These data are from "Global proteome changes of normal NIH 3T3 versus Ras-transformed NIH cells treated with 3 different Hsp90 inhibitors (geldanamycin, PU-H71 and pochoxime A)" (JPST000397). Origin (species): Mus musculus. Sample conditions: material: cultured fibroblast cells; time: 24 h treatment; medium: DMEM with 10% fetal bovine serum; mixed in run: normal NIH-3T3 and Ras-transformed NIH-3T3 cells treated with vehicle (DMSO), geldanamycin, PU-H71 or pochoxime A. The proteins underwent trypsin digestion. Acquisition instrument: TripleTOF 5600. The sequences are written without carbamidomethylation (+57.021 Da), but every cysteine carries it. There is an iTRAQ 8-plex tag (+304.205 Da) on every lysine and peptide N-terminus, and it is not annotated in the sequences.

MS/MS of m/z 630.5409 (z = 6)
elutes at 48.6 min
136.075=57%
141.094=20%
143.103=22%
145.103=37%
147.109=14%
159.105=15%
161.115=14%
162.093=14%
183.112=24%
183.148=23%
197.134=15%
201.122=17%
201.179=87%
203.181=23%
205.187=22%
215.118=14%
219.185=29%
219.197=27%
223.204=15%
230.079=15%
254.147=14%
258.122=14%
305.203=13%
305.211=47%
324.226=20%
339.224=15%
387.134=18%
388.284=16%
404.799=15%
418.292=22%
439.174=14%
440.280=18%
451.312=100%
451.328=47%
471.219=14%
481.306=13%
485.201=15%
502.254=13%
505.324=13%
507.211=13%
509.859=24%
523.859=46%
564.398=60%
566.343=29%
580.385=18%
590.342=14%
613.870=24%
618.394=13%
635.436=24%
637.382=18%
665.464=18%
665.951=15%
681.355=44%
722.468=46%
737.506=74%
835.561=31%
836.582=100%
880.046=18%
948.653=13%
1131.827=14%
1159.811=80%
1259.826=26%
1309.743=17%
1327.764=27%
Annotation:
| m/z | ion |
|---|---|
| 451.312 | y1 |
| 564.398 | y2 |
| 635.436 | y3 |
| 722.468 | y4 |
| 835.561 | y5 |
| 948.653 | y6 |
| 737.506 | b1 |
| 836.582 | b2 |
| 523.859 | b4^2 |
| 1159.811 | b5 |
| 665.464 | b7^2 |
| 880.046 | b11^2 |
| 324.226 | PIL internal |
| 471.219 | QLND internal |
| 305.211 | whole tag |
Potential peptides:
  KVPILVAQEGDSLQQLNDSSVIISALK | probable, 90%
Modifications: only the fixed ones; Formula: C147[13C]21H289N42[15N]3O51; Precursor error: -0.1 ppm; Matched intensity: 39%; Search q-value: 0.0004; Organism: Mus musculus; Order not shown by the fragments: P3-I4, V6-A7, Q8-D11, S12-V21